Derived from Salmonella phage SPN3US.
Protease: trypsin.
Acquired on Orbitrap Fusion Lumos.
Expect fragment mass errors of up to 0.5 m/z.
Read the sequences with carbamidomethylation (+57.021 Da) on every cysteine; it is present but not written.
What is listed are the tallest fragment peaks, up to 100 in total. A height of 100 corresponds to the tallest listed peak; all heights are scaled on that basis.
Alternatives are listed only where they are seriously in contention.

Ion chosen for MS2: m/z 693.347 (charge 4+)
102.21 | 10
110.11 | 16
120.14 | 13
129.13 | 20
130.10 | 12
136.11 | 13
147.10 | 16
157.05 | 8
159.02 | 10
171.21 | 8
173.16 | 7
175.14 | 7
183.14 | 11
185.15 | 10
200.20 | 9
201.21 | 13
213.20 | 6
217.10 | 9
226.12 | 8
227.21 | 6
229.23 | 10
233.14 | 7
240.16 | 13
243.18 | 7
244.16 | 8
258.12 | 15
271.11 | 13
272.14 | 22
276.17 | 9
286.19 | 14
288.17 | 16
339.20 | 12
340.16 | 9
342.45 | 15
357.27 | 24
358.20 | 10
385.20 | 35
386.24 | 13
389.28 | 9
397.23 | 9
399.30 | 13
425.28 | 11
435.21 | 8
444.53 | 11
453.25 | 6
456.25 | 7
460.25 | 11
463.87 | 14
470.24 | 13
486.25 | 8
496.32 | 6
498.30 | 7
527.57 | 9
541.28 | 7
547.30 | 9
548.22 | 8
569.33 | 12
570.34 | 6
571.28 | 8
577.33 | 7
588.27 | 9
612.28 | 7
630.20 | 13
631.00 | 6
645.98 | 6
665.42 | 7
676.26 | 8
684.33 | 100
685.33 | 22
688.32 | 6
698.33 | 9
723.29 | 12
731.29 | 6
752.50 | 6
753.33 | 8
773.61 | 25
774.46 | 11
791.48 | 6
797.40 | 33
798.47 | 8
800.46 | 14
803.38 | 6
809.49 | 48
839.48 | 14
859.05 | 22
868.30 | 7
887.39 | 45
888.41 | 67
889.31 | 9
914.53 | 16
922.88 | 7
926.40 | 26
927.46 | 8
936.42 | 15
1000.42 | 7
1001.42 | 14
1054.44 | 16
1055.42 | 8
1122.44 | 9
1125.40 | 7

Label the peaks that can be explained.
147.10  y1 +K
276.17  y2 +E
389.28  y3 +L
460.25  y4 +A
588.27  y5 +Q
936.42  y8 +YGQ
1122.44  y9 +W
723.29  y12²⁺ +GEH
809.49  y14²⁺ +AT
859.05  y15²⁺ +V
922.88  y16²⁺ +Q
288.17  b2 +MR
385.20  b3 +P
456.25  b4 +A
569.33  b5 +L
684.33  b6 +D
797.40  b7 +I
399.30  b7²⁺
926.40  b8 +E
463.87  b8²⁺
1054.44  b9 +Q
577.33  b10²⁺ +V
129.13  y1-H2O
258.12  y2-H2O
571.28  y5-NH3
698.33  y6-H2O
271.11  b2-NH3
357.27  a3
541.28  a5
110.11  imm H
136.11  imm Y
159.02  imm W
386.24  b3 isotope
685.33  b6 isotope
798.47  b7 isotope
927.46  b8 isotope
1055.42  b9 isotope

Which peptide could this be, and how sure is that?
{"MRPALDIEQVATGEHWYGQQALEK": 0.99}

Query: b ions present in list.
b2, b3, b4, b5, b6, b7, b8, b9 and b10.